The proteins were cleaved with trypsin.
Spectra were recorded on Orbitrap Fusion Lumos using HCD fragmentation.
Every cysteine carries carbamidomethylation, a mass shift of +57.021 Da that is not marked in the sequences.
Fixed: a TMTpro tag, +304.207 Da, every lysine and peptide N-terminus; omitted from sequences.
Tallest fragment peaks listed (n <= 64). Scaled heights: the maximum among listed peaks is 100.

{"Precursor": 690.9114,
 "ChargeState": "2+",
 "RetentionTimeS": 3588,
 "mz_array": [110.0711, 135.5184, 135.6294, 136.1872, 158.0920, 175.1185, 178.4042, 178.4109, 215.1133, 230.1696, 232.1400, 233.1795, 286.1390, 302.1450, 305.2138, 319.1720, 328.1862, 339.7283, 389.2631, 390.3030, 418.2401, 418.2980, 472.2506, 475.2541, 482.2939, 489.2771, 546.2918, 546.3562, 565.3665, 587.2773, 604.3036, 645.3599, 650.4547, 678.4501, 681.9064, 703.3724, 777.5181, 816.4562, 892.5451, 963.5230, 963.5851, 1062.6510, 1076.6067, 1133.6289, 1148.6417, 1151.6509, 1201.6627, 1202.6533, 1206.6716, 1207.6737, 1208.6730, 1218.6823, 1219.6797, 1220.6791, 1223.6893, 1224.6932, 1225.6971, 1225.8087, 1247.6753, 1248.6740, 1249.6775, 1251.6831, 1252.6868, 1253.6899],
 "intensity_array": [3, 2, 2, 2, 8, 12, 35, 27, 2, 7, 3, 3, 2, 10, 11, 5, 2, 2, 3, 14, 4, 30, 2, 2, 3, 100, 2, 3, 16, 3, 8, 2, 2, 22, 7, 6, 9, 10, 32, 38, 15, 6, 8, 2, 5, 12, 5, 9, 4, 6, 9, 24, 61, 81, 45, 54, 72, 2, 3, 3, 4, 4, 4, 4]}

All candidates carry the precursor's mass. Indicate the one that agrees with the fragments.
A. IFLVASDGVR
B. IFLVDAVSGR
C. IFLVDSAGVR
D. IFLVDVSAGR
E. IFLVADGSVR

B; IFLVDAVSGR. Counting the matched b and y ions gives 9 for A, 16 for B, 11 for C, 12 for D and 11 for E.

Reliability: near certain
Ion assignments:
ion	m/z
y1	175.1185
y2	232.1400
y3	319.1720
y4	418.2401
y5	489.2771
y6	604.3036
y7	703.3724
y8	816.4562
y9	963.5230
b1	418.2980
b2	565.3665
b3	678.4501
b4	777.5181
b5	892.5451
b6	963.5851
b7	1062.6510
y1-17	158.0920
y2-17	215.1133
y3-17	302.1450
y5-17	472.2506
y6-17	587.2773
a1	390.3030
a3	650.4547
precursor-18(2+)	681.9064
internal-VDA	286.1390
internal-LVD	328.1862
internal-FLVD	475.2541
cleaved tag	305.2138